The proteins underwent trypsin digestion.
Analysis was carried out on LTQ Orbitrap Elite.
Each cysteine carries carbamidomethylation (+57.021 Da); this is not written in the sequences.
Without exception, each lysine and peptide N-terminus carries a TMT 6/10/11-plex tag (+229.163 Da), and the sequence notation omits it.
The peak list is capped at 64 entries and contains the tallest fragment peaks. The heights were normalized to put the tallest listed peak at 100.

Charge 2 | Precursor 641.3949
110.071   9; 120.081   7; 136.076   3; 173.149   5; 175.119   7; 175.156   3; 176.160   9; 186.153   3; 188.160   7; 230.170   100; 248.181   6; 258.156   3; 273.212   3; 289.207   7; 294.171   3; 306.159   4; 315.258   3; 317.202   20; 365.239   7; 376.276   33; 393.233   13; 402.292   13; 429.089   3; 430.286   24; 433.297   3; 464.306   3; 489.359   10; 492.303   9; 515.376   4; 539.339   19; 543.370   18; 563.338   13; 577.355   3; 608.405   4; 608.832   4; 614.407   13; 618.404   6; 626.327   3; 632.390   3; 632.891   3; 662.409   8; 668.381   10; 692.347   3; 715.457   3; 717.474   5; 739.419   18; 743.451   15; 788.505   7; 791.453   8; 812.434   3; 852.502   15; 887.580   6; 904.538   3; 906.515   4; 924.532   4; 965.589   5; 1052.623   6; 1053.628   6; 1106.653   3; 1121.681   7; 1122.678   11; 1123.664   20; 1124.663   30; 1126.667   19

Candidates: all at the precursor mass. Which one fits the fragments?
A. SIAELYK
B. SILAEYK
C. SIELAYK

The answer is B, SILAEYK. b and y ions with a match: 8 for A, 12 for B and 8 for C.

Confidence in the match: 99%
Labelled peaks: immonium Y at 136.076; whole tag at 230.170; a1 at 289.207; b1 at 317.202; y1 at 376.276; a2 at 402.292; b2 at 430.286; a3 at 515.376; y2 at 539.339; b3 at 543.370; b4 at 614.407; prec-18^2 at 632.390; prec-18^2 13C at 632.891; y3 at 668.381; a5 at 715.457; y4 at 739.419; b5 at 743.451; y5 at 852.502; b6 at 906.515; y6 at 965.589